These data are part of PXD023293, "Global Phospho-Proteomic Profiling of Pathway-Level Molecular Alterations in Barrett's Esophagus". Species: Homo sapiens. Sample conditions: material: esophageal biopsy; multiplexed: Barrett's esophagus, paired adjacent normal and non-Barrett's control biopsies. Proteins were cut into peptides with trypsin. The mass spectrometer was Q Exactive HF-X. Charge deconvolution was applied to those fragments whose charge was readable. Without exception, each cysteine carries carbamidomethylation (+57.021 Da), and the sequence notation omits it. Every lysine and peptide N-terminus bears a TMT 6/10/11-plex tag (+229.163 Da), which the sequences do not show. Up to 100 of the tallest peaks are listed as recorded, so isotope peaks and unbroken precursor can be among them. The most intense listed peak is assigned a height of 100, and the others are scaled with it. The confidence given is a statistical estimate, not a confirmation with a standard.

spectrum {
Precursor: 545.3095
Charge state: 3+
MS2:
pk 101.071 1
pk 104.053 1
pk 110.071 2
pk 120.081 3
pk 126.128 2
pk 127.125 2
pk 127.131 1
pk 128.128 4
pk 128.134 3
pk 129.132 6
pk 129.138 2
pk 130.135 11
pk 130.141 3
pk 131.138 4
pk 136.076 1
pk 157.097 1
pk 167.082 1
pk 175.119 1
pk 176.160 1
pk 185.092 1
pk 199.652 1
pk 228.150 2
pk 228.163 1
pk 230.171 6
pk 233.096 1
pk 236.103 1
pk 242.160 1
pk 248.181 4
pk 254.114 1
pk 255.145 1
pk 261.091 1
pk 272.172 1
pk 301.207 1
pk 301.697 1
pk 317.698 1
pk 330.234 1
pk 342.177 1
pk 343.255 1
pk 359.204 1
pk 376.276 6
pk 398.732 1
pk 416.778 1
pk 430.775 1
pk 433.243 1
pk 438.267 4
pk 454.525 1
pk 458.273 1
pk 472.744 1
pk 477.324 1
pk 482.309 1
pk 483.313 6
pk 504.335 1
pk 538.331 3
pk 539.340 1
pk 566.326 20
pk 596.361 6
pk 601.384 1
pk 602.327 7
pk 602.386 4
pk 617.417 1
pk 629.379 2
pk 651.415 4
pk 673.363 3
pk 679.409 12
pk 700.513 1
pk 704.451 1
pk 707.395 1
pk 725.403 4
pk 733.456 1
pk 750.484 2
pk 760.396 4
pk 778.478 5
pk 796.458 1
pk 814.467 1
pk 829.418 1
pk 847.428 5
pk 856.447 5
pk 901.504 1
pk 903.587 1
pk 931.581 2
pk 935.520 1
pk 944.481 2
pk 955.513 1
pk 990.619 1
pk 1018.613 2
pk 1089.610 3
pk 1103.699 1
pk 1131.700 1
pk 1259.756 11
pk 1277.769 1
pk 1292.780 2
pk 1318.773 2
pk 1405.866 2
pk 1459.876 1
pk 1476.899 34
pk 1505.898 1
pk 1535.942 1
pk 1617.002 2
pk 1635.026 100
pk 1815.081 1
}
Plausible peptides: {"AHQLVMEGYK": "firm"}
Elemental formula: C68[13C]8H122N16[15N]2O19S | Monoisotopic mass: 1632.9063 Da | Matched intensity: 34% | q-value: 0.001 | Protein's organism: Homo sapiens | Order not fixed by the main ion series: G8-Y9
What each peak is: b_3+ (566.326) | b_4+ (679.409) | tag reporter (130.135) | y_3+ (596.361) | tag reporter (129.132) | cleaved tag (230.171) | y_1+ (376.276) | y_5+ (856.447) | b_5+ (778.478) | tag reporter (128.128) | tag reporter (131.138) | y_4+ (725.403) | b_2+ (438.267) | a_4+ (651.415) | tag reporter (128.134) | a_3+ (538.331) | tag reporter (130.141) | tag reporter (129.138) | imm H (110.071) | a_5+ (750.484) | tag reporter (126.128) | tag reporter (127.125) | imm Q (101.071) | tag reporter (127.131) | y_6+ (955.513) | imm Y (136.076) | imm M (104.053) | b_1+ (301.207) | y_4-H2O+ (707.395)